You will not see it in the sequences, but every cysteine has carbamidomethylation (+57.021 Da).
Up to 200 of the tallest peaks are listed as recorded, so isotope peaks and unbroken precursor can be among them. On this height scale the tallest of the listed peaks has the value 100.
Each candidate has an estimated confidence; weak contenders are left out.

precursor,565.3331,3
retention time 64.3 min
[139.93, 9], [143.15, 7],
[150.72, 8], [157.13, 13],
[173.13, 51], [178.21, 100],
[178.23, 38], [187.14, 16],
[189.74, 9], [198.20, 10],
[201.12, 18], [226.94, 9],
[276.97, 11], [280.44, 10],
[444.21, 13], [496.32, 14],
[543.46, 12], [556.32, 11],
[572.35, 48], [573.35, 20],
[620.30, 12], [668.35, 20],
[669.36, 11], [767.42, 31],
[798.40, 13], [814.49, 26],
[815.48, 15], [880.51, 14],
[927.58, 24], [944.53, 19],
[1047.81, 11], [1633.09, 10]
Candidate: HVVFGQVIK(gg)GIGVAR
How sure: probable, 90%
Other candidates: none
PTMs: a diglycine remnant of ubiquitin on K9 | Calculated mass: 1692.9788 Da | Error: -0.8 ppm | Cleavages seen: 4 of 14 | Protein: Peptidyl-prolyl cis-trans isomerase D (PPID, Q08752) | Taxon: Homo sapiens | Precursor neutral mass: 1692.977 Da | Residues the ladder does not order: H1-Q6, G10-R15
Assigned peaks:
- y6, 572.35
- y7, 814.49
- y8, 927.58
- b6, 668.35
- b7, 767.42
- b8, 880.51
- y6 iso1, 573.35

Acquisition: The biological source of the sample is Homo sapiens. Conditions of this sample: strain: HEK293T; material: cells; genotype: mysterin ATPase mutant (K2426A/K2775A) overexpression; extract: K-ε-GG ubiquitin remnant peptide enrichment. Proteolysis: trypsin. Spectra from Orbitrap Fusion Lumos, fragmentation method HCD.